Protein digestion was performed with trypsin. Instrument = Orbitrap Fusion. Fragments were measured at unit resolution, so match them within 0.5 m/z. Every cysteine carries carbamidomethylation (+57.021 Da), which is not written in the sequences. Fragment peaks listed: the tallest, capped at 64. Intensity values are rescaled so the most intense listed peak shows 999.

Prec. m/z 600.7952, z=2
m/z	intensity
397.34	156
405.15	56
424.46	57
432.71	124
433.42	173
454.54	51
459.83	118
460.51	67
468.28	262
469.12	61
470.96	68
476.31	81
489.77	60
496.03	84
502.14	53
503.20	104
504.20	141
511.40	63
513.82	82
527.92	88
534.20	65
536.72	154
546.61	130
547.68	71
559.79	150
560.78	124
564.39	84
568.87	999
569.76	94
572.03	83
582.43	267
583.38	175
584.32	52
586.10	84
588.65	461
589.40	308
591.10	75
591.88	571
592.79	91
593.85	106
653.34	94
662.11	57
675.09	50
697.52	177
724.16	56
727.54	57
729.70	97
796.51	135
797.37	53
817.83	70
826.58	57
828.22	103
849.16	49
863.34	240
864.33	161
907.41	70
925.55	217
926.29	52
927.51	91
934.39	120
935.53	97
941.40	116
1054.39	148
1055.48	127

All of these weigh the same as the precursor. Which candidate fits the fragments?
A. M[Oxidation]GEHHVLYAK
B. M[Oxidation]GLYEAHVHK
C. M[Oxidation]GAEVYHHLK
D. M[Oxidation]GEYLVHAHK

C, namely M[Oxidation]GAEVYHHLK. The b and y ions that match come to 4 for A, 3 for B, 11 for C and 3 for D.

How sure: 99%
Interpreted peaks: y3 = 397.34, b4 = 405.15, b5 = 504.20, y4 = 534.20, parent-H2O++ = 591.88, y5 = 697.52, y6 = 796.51, y6 isotope = 797.37, y7-H2O = 907.41, y7 = 925.55, b8 = 941.40, b9 = 1054.39